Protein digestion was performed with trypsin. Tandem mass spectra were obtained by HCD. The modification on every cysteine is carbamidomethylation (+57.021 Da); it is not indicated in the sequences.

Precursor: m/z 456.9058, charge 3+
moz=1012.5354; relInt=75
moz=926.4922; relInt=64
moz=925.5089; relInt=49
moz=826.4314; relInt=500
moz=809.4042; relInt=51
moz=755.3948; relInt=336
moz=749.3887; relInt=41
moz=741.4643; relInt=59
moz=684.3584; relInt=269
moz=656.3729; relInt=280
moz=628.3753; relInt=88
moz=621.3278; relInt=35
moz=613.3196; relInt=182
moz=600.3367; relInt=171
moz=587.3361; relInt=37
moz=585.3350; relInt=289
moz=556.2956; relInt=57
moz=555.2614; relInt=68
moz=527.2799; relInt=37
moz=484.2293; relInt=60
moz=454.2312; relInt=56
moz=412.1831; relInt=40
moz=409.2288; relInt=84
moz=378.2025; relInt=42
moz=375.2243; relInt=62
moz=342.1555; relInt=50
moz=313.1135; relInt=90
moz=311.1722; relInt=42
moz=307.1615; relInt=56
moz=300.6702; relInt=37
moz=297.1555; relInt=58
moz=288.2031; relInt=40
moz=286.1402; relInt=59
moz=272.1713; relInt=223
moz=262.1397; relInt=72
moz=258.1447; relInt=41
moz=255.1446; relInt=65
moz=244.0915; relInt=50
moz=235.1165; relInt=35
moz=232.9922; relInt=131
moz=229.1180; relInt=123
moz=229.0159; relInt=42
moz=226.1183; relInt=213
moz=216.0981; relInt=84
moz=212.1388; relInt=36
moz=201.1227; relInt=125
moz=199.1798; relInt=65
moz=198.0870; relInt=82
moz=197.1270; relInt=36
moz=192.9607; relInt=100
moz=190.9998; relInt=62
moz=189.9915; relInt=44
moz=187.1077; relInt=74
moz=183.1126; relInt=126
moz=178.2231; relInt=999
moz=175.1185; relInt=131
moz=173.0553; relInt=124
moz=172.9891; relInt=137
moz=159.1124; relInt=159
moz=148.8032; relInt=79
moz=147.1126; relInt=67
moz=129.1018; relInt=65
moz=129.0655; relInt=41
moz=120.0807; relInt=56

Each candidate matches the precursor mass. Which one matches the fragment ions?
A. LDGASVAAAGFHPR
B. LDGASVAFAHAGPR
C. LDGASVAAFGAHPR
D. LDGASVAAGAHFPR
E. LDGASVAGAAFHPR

Answer: A, LDGASVAAAGFHPR. How many b and y ions match? 14 for A, 9 for B, 11 for C, 11 for D and 11 for E.

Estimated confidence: 99%
Fragment assignments: 120.0807 immonium F, 175.1185 y1, 198.0870 internal-GAS-H2O, 201.1227 a2, 216.0981 internal-GAS, 229.1180 b2, 244.0915 internal-DGA, 255.1446 y2-NH3, 258.1447 a3, 272.1713 y2, 286.1402 b3, 307.1615 y5++, 342.1555 internal-GFH, 378.2025 y7++, 409.2288 y3, 556.2956 y4, 613.3196 y5, 684.3584 y6, 755.3948 y7, 809.4042 y8-NH3, 826.4314 y8, 925.5089 y9, 1012.5354 y10